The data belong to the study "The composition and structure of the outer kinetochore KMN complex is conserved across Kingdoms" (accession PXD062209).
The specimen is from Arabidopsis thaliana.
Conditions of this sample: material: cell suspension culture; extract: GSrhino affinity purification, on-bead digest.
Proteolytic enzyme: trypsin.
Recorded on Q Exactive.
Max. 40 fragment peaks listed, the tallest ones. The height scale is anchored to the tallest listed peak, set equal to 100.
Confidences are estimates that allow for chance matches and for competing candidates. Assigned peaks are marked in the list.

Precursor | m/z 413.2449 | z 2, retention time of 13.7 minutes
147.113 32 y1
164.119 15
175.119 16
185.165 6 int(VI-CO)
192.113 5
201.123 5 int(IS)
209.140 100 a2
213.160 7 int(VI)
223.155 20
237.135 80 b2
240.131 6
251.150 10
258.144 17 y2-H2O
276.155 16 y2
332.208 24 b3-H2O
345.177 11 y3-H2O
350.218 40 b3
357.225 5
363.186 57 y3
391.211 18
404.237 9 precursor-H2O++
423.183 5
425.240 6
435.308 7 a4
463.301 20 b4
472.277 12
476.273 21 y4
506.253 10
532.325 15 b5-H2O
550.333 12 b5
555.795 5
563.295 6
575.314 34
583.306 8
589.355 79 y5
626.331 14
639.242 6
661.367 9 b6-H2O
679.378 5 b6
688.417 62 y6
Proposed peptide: HVIISEK (prob. 99%)
Mods: none
Calculated monoisotopic mass: 824.4756 Da
Error: -0.4 ppm
Explained intensity: 76%
Backbone bonds with an ion: 6 of 6